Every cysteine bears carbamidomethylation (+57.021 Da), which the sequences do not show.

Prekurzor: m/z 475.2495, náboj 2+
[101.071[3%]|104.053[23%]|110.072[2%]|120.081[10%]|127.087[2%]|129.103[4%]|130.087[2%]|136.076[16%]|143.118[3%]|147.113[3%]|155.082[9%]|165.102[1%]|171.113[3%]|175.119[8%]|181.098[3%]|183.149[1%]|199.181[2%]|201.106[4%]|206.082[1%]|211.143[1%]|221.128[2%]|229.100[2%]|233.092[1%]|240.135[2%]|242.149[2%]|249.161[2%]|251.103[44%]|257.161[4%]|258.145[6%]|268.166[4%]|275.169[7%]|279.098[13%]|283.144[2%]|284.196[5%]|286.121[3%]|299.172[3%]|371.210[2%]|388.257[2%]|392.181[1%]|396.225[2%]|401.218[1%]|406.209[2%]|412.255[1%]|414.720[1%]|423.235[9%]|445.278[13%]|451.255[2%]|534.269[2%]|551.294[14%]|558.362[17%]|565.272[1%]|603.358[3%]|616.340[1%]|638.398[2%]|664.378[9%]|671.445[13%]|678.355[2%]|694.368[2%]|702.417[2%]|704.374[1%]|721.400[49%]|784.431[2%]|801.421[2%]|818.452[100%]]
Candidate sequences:
1) MPGLQFTR, 0.99
Formula: C42H68N12O11S | Theoretical neutral mass: 948.4851 Da | Precursor error: -0.7 ppm | Backbone bonds with an ion: 6 of 7 | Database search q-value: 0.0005 | Stretches of unproven order: F6-T7
Identified fragments: {"101.07": "Q immonium", "104.05": "M immonium", "120.08": "F immonium", "127.09": "int. PG-CO", "143.12": "int. GL-CO", "155.08": "int. PG", "171.11": "int. GL", "175.12": "y1", "201.11": "a2", "229.10": "b2", "242.15": "int. LQ", "268.17": "int. PGL", "286.12": "b3", "299.17": "int. GLQ", "396.23": "int. PGLQ", "401.22": "y7-NH3++", "406.21": "y3-NH3", "423.24": "y3", "534.27": "y4-NH3", "551.29": "y4", "664.38": "y5", "704.37": "y6-NH3", "721.40": "y6", "801.42": "y7-NH3", "818.45": "y7"}

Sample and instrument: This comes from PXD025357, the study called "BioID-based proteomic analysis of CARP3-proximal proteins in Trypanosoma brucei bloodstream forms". Taxon: Trypanosoma brucei. Conditions of this sample: material: cells; time: bloodstream form. Proteins were proteolysed with trypsin. Instrument | Q Exactive. Multiply charged fragments may be listed at their singly charged m/z, since the data were charge-deconvoluted.